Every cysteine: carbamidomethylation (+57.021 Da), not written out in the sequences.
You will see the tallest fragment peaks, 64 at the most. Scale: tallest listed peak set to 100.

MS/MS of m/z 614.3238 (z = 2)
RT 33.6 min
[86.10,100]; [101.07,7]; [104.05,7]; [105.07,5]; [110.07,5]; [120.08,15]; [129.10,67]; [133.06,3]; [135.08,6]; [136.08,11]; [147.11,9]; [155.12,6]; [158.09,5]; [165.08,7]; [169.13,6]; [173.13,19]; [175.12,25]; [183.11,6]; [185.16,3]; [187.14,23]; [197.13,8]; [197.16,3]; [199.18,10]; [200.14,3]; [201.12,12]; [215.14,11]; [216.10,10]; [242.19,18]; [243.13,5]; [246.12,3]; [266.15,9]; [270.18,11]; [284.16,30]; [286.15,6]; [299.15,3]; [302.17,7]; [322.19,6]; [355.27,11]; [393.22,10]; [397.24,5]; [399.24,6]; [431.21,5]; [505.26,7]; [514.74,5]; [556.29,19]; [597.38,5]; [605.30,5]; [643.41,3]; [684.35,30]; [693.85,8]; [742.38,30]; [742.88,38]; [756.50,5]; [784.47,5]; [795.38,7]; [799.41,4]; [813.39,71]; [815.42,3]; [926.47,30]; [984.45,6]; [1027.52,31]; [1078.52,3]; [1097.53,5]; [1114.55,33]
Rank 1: ISTIEQYAFR
ID confidence: firm
Calculated monoisotopic mass: 1226.6295 Da
Precursor mass error: +2.9 ppm
Matched intensity: 62%
Backbone bonds with an ion: 9 of 9
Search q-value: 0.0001
Protein's organism: Nezara viridula
Residues the ladder does not order: none
Peak assignments: immonium L/I 86.10, immonium Q 101.07, immonium F 120.08, immonium Y 136.08, y1-NH3 158.09, a2 173.13, y1 175.12, b2-H2O 183.11, int(TI-CO) 187.14, int(TI-H2O) 197.13, b2 201.12, int(TI) 215.14, int(IE) 243.13, b3-H2O 284.16, b3 302.17, y2 322.19, y3 393.22, b4-H2O 397.24, int(STIE) 431.21, y8-H2O++ 505.26, y4 556.29, y5 684.35, y6-H2O 795.38, y6 813.39, y7 926.47, y8 1027.52, y9-NH3 1097.53, y9 1114.55

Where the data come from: Species of origin: Nezara viridula. Sample conditions: material: salivary glands; sex and stage: mature female; extract: soluble protein extract, trypsin digest. Digestion protease: trypsin. Spectra were acquired on Q Exactive Plus.